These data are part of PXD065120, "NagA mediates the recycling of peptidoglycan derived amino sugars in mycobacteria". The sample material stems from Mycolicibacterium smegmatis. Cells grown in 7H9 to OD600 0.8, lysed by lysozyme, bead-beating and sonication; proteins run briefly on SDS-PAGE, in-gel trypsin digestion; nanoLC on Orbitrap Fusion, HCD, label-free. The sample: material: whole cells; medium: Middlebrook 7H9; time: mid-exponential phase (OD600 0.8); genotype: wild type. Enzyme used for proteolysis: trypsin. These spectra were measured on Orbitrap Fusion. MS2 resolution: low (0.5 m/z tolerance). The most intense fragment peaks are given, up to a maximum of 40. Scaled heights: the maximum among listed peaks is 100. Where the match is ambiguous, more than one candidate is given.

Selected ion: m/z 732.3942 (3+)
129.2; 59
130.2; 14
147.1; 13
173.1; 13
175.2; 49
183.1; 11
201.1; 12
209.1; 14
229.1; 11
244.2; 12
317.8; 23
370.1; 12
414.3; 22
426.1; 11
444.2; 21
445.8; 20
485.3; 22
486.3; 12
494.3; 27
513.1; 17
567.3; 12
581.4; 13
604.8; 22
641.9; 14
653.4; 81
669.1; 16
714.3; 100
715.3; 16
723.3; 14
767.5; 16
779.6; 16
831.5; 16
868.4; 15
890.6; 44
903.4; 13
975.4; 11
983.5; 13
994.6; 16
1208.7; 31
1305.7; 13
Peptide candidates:
1) RAVHVAAGKPPQDSSLAATYR	0.90
Modified residues: none
Calculated mass: 2194.1607 Da
Precursor error: +0.0 ppm
Protein: Phosphoenolpyruvate carboxylase (ppc, A0QWX4)
Taxon: Mycolicibacterium smegmatis
Precursor neutral mass: 2194.161 Da
Peak labels:
653.4 y12++
129.2 a1+
175.2 y1+
890.6 b9+
1208.7 y11+
494.3 b10++
317.8 b6++
485.3 b10-H2O++
604.8 y11++
445.8 b9++
868.4 y8+
983.5 y9+
1305.7 y12+
581.4 y5+